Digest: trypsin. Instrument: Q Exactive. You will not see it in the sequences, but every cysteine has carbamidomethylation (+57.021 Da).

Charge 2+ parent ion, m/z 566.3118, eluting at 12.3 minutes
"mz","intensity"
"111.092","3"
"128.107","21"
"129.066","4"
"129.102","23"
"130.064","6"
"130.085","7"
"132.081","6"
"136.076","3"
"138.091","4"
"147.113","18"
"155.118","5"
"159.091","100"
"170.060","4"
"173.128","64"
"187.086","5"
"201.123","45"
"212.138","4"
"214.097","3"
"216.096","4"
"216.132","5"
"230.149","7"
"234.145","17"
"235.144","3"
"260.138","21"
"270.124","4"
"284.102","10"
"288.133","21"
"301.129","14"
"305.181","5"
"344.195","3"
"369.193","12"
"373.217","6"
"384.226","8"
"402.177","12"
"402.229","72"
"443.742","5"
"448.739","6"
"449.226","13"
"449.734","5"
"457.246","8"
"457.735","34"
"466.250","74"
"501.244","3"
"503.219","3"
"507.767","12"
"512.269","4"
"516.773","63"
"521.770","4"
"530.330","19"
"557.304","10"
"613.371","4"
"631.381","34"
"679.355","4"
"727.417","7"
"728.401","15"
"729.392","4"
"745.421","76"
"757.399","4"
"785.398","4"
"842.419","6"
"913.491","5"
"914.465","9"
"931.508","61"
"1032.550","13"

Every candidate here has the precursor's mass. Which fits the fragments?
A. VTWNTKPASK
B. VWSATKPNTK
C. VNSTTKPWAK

The peptide is VTWNTKPASK (A). The number of matched b and y ions is 14 for A, 3 for B and 6 for C.

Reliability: 0.99
Annotation: 147.113 (y1) | 234.145 (y2) | 305.181 (y3) | 402.229 (y4) | 530.330 (y5) | 631.381 (y6) | 745.421 (y7) | 373.217 (y7++) | 931.508 (y8) | 466.250 (y8++) | 1032.550 (y9) | 516.773 (y9++) | 201.123 (b2) | 501.244 (b4) | 129.102 (y1-H2O) | 130.085 (y1-NH3) | 216.132 (y2-H2O) | 384.226 (y4-H2O) | 613.371 (y6-H2O) | 727.417 (y7-H2O) | 728.401 (y7-NH3) | 913.491 (y8-H2O) | 914.465 (y8-NH3) | 457.246 (y8-H2O++) | 457.735 (y8-NH3++) | 507.767 (y9-H2O++) | 369.193 (b3-H2O) | 173.128 (a2) | 557.304 (parent-H2O++) | 212.138 (internal TK-H2O) | 216.096 (internal NT) | 230.149 (internal TK) | 260.138 (internal TW-CO) | 270.124 (internal TW-H2O) | 288.133 (internal TW) | 301.129 (internal WN) | 344.195 (internal NTK) | 402.177 (internal TWN) | 159.091 (Imm-W)